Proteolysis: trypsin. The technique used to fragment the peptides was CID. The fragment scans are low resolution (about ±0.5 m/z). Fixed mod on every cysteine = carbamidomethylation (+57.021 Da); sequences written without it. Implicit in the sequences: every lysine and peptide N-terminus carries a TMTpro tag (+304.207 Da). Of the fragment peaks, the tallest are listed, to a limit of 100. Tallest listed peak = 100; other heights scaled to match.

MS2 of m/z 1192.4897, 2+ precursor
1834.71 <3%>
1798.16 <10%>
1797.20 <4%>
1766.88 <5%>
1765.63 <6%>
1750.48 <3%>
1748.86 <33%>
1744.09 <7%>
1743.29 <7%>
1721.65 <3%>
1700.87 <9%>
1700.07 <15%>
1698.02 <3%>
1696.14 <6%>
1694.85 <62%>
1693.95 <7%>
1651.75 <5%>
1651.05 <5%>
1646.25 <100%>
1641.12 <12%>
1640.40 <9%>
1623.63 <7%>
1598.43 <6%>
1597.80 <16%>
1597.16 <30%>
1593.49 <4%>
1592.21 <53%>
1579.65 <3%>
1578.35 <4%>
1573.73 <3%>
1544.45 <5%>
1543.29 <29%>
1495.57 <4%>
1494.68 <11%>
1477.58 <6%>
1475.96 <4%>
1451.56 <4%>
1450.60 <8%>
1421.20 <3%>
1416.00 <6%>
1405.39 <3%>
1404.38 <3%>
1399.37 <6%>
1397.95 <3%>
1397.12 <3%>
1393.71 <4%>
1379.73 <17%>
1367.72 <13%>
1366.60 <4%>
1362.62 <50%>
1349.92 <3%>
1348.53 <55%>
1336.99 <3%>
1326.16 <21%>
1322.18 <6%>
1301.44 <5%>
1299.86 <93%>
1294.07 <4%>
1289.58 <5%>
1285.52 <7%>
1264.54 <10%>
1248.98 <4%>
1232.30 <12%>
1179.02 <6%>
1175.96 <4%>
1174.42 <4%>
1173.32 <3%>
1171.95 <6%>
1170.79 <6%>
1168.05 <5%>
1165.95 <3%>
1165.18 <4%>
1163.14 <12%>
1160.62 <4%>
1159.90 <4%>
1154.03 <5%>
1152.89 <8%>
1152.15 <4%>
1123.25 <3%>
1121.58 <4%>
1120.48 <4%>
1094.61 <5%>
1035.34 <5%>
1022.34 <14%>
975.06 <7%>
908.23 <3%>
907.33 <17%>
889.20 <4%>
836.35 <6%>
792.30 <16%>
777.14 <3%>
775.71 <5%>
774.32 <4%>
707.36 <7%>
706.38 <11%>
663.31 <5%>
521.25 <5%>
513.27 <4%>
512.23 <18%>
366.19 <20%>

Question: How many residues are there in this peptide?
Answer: It has 18 residues.

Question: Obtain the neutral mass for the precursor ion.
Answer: It comes to 2382.965 Da, via (m/z − 1.00728) × 2.

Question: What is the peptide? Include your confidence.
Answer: FS(+79.97)GEEGEIEDDESGTENR
Posterior probability: 99%

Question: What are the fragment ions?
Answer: 1362.62 -> b9; 907.33 -> y8; 1379.73 -> b10-H3PO4; 792.30 -> y7; 1022.34 -> y9; 1494.68 -> b11-H3PO4; 1264.54 -> b9-H3PO4 or y11; 1450.60 -> y13; 1623.63 -> b12-H3PO4; 707.36 -> b4-H3PO4; 1477.58 -> b10; 1765.63 -> y16; 836.35 -> b5-H3PO4; 521.25 -> b2-H3PO4; 663.31 -> y6; 1120.48 -> b7; 774.32 -> y7-H2O; 1451.56 -> y13 iso1; 1495.57 -> b11-H3PO4 iso1; 1721.65 -> b12; 908.23 -> y8 iso1; 1834.71 -> y17-H3PO4; 1579.65 -> y14